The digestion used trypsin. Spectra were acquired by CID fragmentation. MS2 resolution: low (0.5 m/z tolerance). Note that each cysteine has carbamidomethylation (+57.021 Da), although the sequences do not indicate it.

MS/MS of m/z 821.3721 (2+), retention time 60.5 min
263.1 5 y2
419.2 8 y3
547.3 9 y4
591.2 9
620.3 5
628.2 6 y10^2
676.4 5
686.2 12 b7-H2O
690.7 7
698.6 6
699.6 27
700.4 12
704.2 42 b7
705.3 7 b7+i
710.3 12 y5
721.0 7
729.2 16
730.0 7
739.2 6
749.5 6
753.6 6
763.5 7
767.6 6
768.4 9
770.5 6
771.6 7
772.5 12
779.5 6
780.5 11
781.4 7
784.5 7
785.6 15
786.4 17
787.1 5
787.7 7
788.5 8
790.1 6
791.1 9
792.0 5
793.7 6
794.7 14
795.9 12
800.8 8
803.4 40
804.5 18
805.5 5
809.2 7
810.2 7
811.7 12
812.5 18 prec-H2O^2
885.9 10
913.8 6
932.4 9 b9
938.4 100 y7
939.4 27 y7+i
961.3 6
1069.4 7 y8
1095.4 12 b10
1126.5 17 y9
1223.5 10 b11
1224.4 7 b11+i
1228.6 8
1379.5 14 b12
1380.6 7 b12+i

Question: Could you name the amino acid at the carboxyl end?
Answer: Phenylalanine, F.

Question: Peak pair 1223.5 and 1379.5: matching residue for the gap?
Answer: The gap comes to 156.0. The residue that fits is arginine (R), residue mass 156.1.

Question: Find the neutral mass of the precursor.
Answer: Multiplying (m/z − 1.00728) by 2 gives a neutral mass of 1640.730 Da.

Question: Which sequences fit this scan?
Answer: AISDEGMPMYQRPF, 99%

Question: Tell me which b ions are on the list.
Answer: b7, b9, b10, b11 and b12.

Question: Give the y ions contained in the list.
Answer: y2, y3, y4, y5, y7, y8, y9 and y10.

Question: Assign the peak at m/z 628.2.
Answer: It is y10^2 at m/z 628.2: the last 10 residues (EGMPMYQRPF), charge 2+.

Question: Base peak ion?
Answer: You are looking at y7 at m/z 938.4, which corresponds to the last 7 residues (PMYQRPF), charge 1+.